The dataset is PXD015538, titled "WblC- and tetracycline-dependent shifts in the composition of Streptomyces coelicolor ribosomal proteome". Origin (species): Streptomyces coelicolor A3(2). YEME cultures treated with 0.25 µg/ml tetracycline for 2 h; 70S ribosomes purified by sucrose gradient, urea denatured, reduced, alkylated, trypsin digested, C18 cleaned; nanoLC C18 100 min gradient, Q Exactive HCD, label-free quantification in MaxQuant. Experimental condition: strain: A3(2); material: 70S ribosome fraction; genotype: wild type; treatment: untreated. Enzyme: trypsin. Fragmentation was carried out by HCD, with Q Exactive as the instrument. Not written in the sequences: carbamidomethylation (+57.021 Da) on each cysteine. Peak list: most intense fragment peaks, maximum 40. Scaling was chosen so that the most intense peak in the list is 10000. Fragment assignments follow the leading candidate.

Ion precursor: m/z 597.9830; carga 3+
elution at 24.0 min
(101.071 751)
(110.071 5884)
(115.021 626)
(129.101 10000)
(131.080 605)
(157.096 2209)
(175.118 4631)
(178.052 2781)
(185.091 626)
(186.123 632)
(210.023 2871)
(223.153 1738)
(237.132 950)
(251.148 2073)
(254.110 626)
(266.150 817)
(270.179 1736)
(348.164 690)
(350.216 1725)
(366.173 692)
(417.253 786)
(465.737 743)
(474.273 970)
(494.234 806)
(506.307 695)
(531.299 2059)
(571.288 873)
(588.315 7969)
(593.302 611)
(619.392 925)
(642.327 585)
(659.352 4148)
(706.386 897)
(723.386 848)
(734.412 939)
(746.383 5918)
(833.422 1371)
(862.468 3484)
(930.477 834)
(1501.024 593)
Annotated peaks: [(101.07, "immonium Q"), (110.07, "immonium H"), (129.10, "a_2"), (157.10, "b_2"), (175.12, "y_1"), (185.09, "PS internal"), (186.12, "GK internal"), (223.15, "HL-CO internal"), (237.13, "VH internal"), (251.15, "HL internal"), (266.15, "y_6++"), (270.18, "b_3"), (350.22, "IVH internal"), (366.17, "HLD internal"), (417.25, "y_4"), (465.74, "y_11++"), (474.27, "y_5"), (494.23, "HLDQ internal"), (506.31, "b_5"), (531.30, "y_6"), (571.29, "y_7-NH3"), (588.32, "y_7"), (619.39, "b_6"), (642.33, "y_8-NH3"), (659.35, "y_8"), (734.41, "b_7"), (746.38, "y_9"), (833.42, "y_10"), (862.47, "b_8"), (930.48, "y_11")]
Peptide call: GVIVHLDQPSSAGGGGGKR
Estimated probability: 0.99
Lower-ranked matches: nothing close
Modifications: none
Molecular formula: C75H126N26O25
Calculated mass: 1790.9387 Da
Error: -6.5 ppm
Share of listed intensity explained: 86%
Bond coverage: 14 of 18
From protein: Ribonuclease E (SCO2599, Q9L1H8)
Position in protein: 971-989
Organism: Streptomyces coelicolor
Neutral mass: 1790.927 Da